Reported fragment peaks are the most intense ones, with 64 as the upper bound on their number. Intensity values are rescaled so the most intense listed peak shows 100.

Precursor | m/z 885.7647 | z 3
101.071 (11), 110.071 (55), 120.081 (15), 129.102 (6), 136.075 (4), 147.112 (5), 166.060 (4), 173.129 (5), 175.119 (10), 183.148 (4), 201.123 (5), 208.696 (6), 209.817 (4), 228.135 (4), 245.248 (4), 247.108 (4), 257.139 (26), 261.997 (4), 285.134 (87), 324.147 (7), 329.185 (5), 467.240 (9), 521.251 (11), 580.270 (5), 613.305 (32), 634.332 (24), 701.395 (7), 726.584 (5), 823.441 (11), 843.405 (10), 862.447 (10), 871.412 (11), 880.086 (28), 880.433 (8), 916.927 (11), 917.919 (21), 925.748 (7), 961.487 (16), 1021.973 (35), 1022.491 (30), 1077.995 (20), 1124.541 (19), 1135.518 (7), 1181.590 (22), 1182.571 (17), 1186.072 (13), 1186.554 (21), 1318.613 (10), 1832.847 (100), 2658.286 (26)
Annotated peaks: 175.119 is y1+ +R | 521.251 is y5+ | 634.332 is y6+ +L | 862.447 is y8+ +LD | 1181.590 is y11+ +GYV | 1832.847 is y16+ | 916.927 is y16++ | 1021.973 is y18++ +PI | 1186.072 is y21++ +TVQ | 285.134 is b2+ +HF | 613.305 is b5+ +TVQ | 823.441 is b7+ +PI | 467.240 is b4-H2O+ | 257.139 is a2+ | 880.086 is prec-NH3+++ | 173.129 is internal TV-CO | 201.123 is internal TV | 228.135 is internal VQ | 101.071 is imm. Q | 110.071 is imm. H | 120.081 is imm. F | 136.075 is imm. Y
Sequence: HFTVQPIPC(+57.02)EQHGYVLDLGSMAR
Probability correct: 90%
Modified residues: carbamidomethylation on C9
Chemical formula: C117H179N33O34S2
Theoretical neutral mass: 2654.2734 Da
Precursor mass error: -0.4 ppm
Observed mass: 2654.272 Da

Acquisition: The sample derives from Drosophila melanogaster. Experimental condition: strain: w1118; material: sperm from seminal vesicles; time: 7 days old; medium: cornmeal medium. Enzymatic digestion was performed using trypsin. Acquisition instrument: Q Exactive.